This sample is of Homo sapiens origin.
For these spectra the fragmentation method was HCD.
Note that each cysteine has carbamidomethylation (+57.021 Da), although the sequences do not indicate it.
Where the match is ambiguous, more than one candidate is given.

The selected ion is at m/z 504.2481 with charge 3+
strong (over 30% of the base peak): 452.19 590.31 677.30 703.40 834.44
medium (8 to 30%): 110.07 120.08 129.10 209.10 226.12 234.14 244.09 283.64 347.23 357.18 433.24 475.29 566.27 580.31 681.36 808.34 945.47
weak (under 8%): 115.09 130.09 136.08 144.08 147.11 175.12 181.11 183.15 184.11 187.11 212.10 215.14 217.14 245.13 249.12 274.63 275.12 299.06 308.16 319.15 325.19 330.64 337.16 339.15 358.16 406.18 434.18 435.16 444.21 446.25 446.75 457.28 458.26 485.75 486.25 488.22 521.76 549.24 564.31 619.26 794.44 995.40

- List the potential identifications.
  HAQDPQMLDQLSK
Conf.: almost certain

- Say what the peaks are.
  147.11 = y1; 234.14 = y2; 347.23 = y3; 475.29 = y4; 590.31 = y5; 703.40 = y6; 834.44 = y7; 209.10 = b2; 337.16 = b3; 452.19 = b4; 549.24 = b5; 275.12 = b5++; 677.30 = b6; 339.15 = b6++; 808.34 = b7; 129.10 = y1-H2O; 130.09 = y1-NH3; 457.28 = y4-H2O; 458.26 = y4-NH3; 945.47 = y8-NH3; 521.76 = y9-NH3++; 319.15 = b3-H2O; 434.18 = b4-H2O; 435.16 = b4-NH3; 330.64 = b6-NH3++; 181.11 = a2; 217.14 = ML-CO internal; 226.12 = PQ internal; 244.09 = QD internal; 245.13 = ML internal; 357.18 = LDQ internal; 444.21 = DQLS internal; 488.22 = QMLD internal; 110.07 = H immonium

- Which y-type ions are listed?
  y1, y2, y3, y4, y5, y6 and y7.